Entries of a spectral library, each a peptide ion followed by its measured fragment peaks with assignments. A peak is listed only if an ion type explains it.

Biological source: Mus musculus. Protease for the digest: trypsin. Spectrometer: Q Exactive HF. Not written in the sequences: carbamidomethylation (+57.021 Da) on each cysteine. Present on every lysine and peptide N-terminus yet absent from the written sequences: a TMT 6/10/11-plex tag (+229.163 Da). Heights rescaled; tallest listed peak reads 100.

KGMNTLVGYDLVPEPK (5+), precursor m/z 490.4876
136.076 23 imm(Y)
193.097 13 int(GY-CO)
199.108 17 int(PE-CO)
201.123 2 int(DL-CO)
221.092 9 int(GY)
227.102 13 int(PE)
229.119 2 int(DL)
230.170 64 intact tag
237.168 17 y2++
279.097 2 int(YD)
294.217 2 b1++
322.728 2 b2++
336.119 18 int(GYD)
350.215 2 y4++
376.275 54 y1
388.248 18 b3++
435.188 2 int(VGYD)
445.270 46 b4++
473.328 100 y2
486.788 12 b5-H2O++
495.794 57 b5++
543.329 8 b6-H2O++
552.336 42 b6++
584.361 3 y3-H2O
601.870 23 b7++
630.381 8 b8++
699.423 23 y4
769.426 19 b10++
Estimated probability: 0.99

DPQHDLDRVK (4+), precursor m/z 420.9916
230.170 100 intact tag
287.192 2 y5+++
316.226 6 y3++
345.197 45 b1
376.276 54 y1
416.735 2 precursor-NH3++++
430.282 11 y5++
442.250 7 b2
475.344 5 y2
487.795 9 y6++
542.314 4 a3
556.324 5 y7++
570.309 10 b3
Estimated probability: 0.99

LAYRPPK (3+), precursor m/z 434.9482
136.076 35 imm(Y)
207.113 6 int(AY-CO)
230.170 100 intact tag
235.108 4 int(AY)
237.168 6 y2++
285.694 10 y3++
315.259 13 a1
343.254 32 b1
367.232 11 b4++
376.276 65 y1
386.297 7 a2
391.209 6 int(AYR)
414.291 53 b2
473.329 66 y2
480.795 5 y6++
549.360 7 a3
552.371 4 y3-H2O
570.382 32 y3
577.355 19 b3
709.456 5 y4-NH3
716.430 12 b4-NH3
Estimated probability: 0.99

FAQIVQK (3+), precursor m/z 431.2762
120.081 5 imm(F)
230.170 52 intact tag
244.157 6 y2-NH3++
349.243 8 a1
376.276 45 y1
377.238 33 b1
420.281 10 a2
448.276 53 b2
486.324 7 y2-H2O
487.308 26 y2-NH3
504.334 42 y2
548.339 23 a3
576.334 100 b3
603.403 9 y3
661.424 6 a4
689.418 12 b4
Estimated probability: 0.99

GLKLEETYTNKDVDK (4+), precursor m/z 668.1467
136.076 5 imm(Y)
230.170 100 intact tag
287.192 7 b1
372.281 5 a2
376.276 46 y1
379.270 5 b3++
400.276 6 b2
435.812 5 b4++
491.303 8 y2
500.334 9 b5++
564.855 11 b6++
590.371 13 y3
615.380 5 b7++
694.068 4 b12+++
694.403 7 b12+++ isotope
705.399 11 y4
Estimated probability: 0.99